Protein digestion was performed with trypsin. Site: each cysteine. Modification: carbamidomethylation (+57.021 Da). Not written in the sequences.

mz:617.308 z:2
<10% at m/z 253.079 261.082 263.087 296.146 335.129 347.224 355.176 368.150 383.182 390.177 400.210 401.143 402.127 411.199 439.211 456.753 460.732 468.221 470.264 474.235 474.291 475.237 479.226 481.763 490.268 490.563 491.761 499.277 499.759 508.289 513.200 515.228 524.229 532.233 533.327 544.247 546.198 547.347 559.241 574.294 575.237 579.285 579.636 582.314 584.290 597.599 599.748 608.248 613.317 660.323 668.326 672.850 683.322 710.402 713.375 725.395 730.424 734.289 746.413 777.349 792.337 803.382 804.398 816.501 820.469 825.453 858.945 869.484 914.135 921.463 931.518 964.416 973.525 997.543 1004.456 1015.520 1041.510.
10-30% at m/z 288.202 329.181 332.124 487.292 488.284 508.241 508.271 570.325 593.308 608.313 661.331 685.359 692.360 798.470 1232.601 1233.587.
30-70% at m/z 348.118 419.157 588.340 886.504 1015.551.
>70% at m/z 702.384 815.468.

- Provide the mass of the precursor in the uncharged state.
  Evaluating 2 × (m/z − 1.00728) gives 1232.601 Da.

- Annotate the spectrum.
  702.384 [y(6)]; 815.468 [y(7)]; 886.504 [y(8)]; 348.118 [b(3)]; 419.157 [b(4)]; 1015.551 [y(9)]; 588.340 [y(5)]; 685.359 [y(6)-NH3]; 487.292 [y(4)]; 332.124 [internal-MEA]; 608.313 [precursor-H2O++]; 329.181 [internal-INT]; 570.325 [y(5)-H2O]; 288.202 [y(2)]; 997.543 [y(9)-H2O]; 499.759 [y(9)-NH3++]; 401.143 [b(4)-H2O]; 508.289 [y(9)++]; 869.484 [y(8)-NH3]; 532.233 [b(5)]; 1041.510 [b(10)-H2O]; 470.264 [y(4)-NH3]; 499.277 [y(9)-H2O++]

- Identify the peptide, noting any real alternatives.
  SMEAINTQALR
Est. probability: 0.99
Next best: n/a

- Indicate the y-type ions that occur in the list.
  y2, y4, y5, y6, y7, y8 and y9.

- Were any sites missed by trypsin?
  No site was missed.

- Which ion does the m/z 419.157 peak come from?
  Ion: b(4). m/z: 419.157. Corresponds to the first 4 residues (SMEA), charge 1+.

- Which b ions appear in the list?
  b3, b4 and b5.